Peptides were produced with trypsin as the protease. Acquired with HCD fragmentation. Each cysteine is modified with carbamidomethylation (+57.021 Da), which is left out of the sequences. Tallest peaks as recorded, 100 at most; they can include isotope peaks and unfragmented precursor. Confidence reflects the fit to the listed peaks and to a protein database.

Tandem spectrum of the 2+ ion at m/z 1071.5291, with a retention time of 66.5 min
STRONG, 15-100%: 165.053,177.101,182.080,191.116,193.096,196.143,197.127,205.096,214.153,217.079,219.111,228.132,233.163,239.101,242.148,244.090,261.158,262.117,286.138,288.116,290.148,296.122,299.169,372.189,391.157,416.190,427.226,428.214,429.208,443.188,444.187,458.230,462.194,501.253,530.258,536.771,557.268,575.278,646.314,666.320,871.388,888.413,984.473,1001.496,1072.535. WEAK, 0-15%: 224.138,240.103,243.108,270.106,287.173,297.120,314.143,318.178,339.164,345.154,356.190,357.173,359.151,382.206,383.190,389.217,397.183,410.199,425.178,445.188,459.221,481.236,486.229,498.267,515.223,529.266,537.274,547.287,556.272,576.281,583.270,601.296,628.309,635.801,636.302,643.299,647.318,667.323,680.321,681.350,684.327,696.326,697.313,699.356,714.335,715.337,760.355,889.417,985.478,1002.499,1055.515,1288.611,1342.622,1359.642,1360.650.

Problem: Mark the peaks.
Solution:
y2	239.101
y1	182.080
FGG internal	262.117
y4	443.188
b2	219.111
y3	296.122
a2	191.116
b6	575.278
ATD internal	288.116
b9	888.413
b5	462.194
b7	646.314
b10	1001.496
FAGD internal	391.157
IAN internal	299.169
IANQ internal	427.226
b3	290.148
b6-18	557.268
AGD internal	244.090
b10-17	984.473
GDI internal	286.138
b9-17	871.388
ATD-18 internal	270.106
b14	1359.642
b11-17	1055.515
ATDA internal	359.151
QIF internal	389.217
b9 13C	889.417
b7-18	628.309
b14-17	1342.622
b10 13C	1002.499
y5	556.272
y2 13C	240.103
b13	1288.611
a6	547.287
IFG internal	318.178
ANQ internal	314.143
AGDI internal	357.173
NQL internal	356.190
b6 13C	576.281
b10-17 13C	985.478
b14 13C	1360.650
y6	684.327
b8	760.355
b7 13C	647.318
y4-18	425.178

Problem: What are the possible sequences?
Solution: AFAGDIANQLATDAVQIFGGY
Conf.: near certain, 99%

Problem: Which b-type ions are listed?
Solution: b2, b3, b5, b6, b7, b8, b9, b10, b13 and b14.

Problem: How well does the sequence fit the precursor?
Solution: The expected m/z is 1071.5287, making the error +0.3 ppm.

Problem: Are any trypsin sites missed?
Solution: None.